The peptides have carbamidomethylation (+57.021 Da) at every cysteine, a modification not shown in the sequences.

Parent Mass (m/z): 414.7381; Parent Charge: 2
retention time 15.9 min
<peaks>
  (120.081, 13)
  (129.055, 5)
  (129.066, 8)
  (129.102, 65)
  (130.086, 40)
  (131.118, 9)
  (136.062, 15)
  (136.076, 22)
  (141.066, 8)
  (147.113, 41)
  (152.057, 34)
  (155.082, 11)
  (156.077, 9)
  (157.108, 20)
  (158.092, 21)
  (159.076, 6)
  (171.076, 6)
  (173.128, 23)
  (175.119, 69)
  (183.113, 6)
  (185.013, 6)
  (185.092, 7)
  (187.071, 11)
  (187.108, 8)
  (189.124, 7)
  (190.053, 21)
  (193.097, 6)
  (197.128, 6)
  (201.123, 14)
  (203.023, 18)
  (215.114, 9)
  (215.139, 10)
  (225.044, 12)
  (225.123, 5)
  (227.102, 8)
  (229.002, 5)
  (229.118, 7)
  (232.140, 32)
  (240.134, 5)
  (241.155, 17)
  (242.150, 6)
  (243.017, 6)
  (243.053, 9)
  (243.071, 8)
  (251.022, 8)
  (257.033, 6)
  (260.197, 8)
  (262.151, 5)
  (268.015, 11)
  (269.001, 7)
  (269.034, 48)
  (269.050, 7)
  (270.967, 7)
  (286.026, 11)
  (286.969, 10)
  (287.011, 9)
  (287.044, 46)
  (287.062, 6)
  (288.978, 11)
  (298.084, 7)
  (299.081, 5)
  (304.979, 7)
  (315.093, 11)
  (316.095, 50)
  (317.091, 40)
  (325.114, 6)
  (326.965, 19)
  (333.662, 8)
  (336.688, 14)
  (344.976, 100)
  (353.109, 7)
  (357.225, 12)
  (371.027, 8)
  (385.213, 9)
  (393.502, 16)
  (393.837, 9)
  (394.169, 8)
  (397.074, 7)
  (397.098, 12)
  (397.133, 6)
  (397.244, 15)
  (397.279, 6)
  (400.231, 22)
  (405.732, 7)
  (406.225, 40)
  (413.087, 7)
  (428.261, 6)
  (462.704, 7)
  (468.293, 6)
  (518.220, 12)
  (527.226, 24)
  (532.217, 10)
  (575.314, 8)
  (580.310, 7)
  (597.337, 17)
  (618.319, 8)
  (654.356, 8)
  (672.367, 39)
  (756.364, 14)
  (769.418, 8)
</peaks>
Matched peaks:
m/z 175.119: y1
m/z 406.225: p-NH3++
m/z 672.367: y6
m/z 232.140: y2
m/z 158.092: y1-NH3
m/z 157.108: y1-H2O
m/z 597.337: b5
m/z 336.688: y6++
m/z 215.114: y2-NH3
m/z 575.314: y5
m/z 654.356: b6
m/z 405.732: p-H2O++
m/z 580.310: b5-NH3
m/z 468.293: b4
Leading candidate: RPTLEGR (prob. 95%)
Formula: C34H61N13O11
Calculated monoisotopic mass: 827.4613 Da
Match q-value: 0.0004
Protein's organism: Homo sapiens
Neutral mass: 827.462 Da
Residues whose order the peaks leave open: T3-L4

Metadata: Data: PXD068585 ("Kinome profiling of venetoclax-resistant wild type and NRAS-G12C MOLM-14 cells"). Derived from Homo sapiens. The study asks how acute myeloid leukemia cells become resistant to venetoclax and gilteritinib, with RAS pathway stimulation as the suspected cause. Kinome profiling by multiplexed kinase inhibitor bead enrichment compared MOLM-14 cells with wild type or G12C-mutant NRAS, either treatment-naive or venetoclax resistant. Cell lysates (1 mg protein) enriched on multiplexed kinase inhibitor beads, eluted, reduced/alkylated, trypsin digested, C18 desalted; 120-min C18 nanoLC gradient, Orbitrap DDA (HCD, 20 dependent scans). The sample: strain: MOLM-14; material: cells; genotype: NRAS G12C; extract: multiplexed kinase inhibitor bead enrichment. Proteins were proteolysed with trypsin. The instrument in this experiment was Q Exactive HF; ions were fragmented by HCD.